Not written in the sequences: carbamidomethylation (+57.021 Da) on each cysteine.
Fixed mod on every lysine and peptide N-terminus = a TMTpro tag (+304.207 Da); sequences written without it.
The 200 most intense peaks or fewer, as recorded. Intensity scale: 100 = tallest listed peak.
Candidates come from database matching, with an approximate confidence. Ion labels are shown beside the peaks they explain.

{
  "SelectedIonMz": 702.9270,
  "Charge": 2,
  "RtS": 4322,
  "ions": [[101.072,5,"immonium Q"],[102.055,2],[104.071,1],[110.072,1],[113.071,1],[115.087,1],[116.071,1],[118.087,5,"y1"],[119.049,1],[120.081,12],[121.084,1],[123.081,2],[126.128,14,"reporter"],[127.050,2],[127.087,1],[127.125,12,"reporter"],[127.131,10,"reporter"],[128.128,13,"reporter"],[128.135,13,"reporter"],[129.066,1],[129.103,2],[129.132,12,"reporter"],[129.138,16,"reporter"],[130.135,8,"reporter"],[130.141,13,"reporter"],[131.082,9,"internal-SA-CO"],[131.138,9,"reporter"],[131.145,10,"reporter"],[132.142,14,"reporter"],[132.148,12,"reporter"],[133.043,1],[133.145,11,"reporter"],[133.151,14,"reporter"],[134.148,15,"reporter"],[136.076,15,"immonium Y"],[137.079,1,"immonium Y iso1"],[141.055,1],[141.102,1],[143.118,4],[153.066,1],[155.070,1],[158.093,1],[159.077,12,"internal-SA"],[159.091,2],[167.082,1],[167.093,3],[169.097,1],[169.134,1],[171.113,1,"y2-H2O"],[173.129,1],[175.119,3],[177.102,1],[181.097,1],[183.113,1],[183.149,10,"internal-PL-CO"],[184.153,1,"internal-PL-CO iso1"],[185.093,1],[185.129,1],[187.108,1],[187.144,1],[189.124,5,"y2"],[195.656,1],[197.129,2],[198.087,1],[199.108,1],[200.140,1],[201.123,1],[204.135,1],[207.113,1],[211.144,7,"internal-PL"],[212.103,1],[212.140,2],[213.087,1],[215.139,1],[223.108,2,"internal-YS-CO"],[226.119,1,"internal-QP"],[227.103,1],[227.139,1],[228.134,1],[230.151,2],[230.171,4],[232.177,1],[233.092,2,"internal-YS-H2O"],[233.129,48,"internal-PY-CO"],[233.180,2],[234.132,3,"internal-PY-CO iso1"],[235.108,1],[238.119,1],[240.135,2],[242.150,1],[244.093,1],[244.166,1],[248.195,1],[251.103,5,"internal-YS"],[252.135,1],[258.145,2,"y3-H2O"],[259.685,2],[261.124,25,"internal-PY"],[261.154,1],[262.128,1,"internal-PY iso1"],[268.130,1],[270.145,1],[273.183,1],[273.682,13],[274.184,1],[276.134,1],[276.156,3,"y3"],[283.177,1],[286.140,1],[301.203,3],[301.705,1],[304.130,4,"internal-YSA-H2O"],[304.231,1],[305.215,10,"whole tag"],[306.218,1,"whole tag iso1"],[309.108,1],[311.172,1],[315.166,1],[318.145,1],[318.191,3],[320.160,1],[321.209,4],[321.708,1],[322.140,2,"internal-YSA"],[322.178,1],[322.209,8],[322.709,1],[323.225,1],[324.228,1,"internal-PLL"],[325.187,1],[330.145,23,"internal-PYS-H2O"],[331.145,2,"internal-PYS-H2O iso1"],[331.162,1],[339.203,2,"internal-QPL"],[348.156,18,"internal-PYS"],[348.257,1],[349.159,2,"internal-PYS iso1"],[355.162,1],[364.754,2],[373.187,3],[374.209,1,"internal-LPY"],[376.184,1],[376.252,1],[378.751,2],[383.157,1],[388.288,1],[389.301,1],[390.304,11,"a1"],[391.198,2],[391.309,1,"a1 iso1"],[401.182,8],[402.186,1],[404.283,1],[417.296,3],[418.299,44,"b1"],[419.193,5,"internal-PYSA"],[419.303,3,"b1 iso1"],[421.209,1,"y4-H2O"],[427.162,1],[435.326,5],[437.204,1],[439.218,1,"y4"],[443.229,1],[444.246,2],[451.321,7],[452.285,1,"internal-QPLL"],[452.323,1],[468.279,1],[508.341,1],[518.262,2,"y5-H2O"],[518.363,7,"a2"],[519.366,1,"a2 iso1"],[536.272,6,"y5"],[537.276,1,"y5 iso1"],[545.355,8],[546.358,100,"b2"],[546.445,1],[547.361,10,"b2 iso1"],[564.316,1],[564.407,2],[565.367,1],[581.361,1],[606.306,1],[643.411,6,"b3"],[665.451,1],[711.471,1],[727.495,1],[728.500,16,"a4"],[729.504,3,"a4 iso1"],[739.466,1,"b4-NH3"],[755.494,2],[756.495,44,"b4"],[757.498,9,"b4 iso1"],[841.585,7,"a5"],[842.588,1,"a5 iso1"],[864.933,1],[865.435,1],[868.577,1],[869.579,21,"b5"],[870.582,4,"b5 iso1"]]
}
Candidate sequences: {"LQPLLPYSAV": "99%"}
Mods: only the fixed ones
Formula: C61[13C]7H110N12[15N]2O17
Calculated monoisotopic mass: 1403.8349 Da
Error: +3.2 ppm
Taxon: Homo sapiens

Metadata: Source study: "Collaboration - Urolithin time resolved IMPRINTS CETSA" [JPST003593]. Species: Homo sapiens. Sample details: strain: HEK293; material: cells; fraction: 18. The digesting enzyme was trypsin. MS/MS on Q Exactive, fragmentation by HCD.